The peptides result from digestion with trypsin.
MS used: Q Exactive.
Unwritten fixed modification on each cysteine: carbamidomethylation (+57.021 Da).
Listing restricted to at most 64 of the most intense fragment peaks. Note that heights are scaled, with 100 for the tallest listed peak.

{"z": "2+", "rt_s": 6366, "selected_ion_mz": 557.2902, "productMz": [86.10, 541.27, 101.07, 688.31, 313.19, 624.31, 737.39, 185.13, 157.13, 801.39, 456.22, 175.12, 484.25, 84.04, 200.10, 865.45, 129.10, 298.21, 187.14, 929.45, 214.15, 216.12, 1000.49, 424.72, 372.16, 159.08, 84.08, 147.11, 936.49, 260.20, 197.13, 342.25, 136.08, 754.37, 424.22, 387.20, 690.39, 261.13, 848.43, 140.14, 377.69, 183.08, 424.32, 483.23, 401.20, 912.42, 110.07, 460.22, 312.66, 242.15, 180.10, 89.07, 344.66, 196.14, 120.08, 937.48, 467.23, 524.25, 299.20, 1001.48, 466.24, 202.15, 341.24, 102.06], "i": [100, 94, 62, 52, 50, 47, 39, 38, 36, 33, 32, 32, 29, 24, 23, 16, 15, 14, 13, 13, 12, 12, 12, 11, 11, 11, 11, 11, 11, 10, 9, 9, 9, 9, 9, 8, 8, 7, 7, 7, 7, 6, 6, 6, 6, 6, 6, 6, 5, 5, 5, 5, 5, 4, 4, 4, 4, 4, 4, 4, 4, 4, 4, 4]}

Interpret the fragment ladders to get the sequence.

The neutral mass of the precursor (m/z 557.2902, 2+) is 1112.566 Da.

From the C-terminus, the y series, with water plus one proton (19.018) as its origin:
y1 175.12: +156.10 = R
y3 387.20: +212.08 = perhaps D + P (order unknown)
y4 484.25: +97.05 = P
y5 541.27: +57.02 = G
y6 688.31: +147.04 = M(+15.99)
y7 801.39: +113.08 = L/I
y8 929.45: +128.06 = Q
y9 1000.49: +71.04 = A
From the final y ion to the full peptide (MH+): 113.08 = L/I

The b ions, taken from the N-terminus, build up from a proton (1.007):
b2 185.13: +184.12 = perhaps A + L/I (order unknown)
b3 313.19: +128.06 = Q

The steps fix LAQLM(ox)GP{212.08}R, where a mass stands for residues that they leave open. Each L may be isoleucine.

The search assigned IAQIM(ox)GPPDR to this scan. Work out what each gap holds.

The gap of 212.08 is PD, calculated 212.080.
The peptide's calculated mass is 1112.565 Da.

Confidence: confident, 99%
Peaks accounted for: {"84.04": "imm. Q-NH3", "86.10": "imm. L/I", "101.07": "imm. Q", "157.13": "a2", "175.12": "y1", "185.13": "b2", "200.10": "internal AQ", "214.15": "internal QI-CO", "242.15": "internal QI", "261.13": "internal IM(ox)", "312.66": "y6-CH4SO^2+", "313.19": "b3", "344.66": "y6^2+", "387.20": "y3", "401.20": "y7^2+", "456.22": "y8-H2O^2+", "460.22": "internal AQIM(ox)", "466.24": "y4-H2O", "467.23": "y4-NH3", "484.25": "y4", "524.25": "y5-NH3", "541.27": "y5", "624.31": "y6-CH4SO", "688.31": "y6", "737.39": "y7-CH4SO", "801.39": "y7", "865.45": "y8-CH4SO", "912.42": "y8-NH3", "929.45": "y8", "936.49": "y9-CH4SO", "1000.49": "y9"}